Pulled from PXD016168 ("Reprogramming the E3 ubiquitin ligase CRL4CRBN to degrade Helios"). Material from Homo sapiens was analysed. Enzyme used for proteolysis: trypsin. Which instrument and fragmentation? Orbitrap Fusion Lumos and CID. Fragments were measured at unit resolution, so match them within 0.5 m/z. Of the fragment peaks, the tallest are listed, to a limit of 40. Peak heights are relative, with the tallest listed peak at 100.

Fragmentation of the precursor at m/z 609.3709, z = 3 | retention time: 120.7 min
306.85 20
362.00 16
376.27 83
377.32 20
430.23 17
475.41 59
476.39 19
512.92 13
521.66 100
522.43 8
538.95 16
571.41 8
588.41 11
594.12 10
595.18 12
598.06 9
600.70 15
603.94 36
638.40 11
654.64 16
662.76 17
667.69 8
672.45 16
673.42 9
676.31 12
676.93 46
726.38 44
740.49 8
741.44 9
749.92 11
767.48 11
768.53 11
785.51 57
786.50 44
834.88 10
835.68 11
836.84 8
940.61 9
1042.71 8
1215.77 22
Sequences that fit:
1) (+229.16)-VIETLPGFQHVK(+229.16) 99%
Theoretical neutral mass: 1825.0867 Da | Error: +2.3 ppm | Explained intensity: 56% | Cleavages seen: 8 of 11 | Taxon: Homo sapiens | Neutral mass: 1825.091 Da | Residues whose order the peaks leave open: I2-E3, P6-F8
Peak annotations: 376.27 -> y1 +K(+229.16) | 475.41 -> y2 +V | 306.85 -> y3^2+ +H | 740.49 -> y4 +Q | 521.66 -> y7^2+ +PGF | 749.92 -> y11^2+ | 571.41 -> b3 +(+229.16)-VIE | 672.45 -> b4 +T | 785.51 -> b5 +L | 676.31 -> b10^2+ | 726.38 -> b11^2+ +V | 767.48 -> b5-18 | 667.69 -> b10-18^2+ | 377.32 -> y1 M+1 | 476.39 -> y2 M+1 | 673.42 -> b4 M+1